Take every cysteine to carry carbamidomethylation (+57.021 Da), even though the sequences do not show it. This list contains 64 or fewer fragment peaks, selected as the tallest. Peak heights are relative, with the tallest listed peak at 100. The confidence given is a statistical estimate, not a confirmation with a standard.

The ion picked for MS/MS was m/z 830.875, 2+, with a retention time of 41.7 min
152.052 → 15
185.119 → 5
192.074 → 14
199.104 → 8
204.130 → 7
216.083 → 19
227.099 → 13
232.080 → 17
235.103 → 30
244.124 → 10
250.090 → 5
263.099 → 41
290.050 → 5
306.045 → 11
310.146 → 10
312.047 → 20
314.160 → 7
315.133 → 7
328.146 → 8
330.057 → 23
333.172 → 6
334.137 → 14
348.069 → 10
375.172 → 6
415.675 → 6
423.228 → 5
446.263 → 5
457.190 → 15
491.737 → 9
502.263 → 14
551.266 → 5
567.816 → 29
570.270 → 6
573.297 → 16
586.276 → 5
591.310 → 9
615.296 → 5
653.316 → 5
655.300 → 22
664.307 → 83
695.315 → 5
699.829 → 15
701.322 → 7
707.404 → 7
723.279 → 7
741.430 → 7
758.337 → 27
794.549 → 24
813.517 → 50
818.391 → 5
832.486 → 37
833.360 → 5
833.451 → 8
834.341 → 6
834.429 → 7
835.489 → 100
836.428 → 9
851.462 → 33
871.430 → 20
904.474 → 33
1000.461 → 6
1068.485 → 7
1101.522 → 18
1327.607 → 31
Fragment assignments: y6 701.322, y7 +G 758.337, y8 +L 871.430, y9 +E 1000.461, y10 +T 1101.522, y10++ 551.266, y12 +PE 1327.607, y12++ 664.307, y13++ +A 699.829, b2 +DF 263.099, b3 +A 334.137, y9-H2O++ 491.737, y12-H2O++ 655.300, internal PET 328.146, internal PETE 457.190, internal PETEL 570.270
Top candidate: DFAPETELGSNEHSK 99%
Matched intensity: 32%
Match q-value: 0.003
Precursor neutral mass: 1659.735 Da
Specificity: one end was not made by the enzyme
Stretches of unproven order: D1-F2, P4-E5, S10-K15

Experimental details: Proteolysis was carried out with trypsin. The measurements were made on impact II.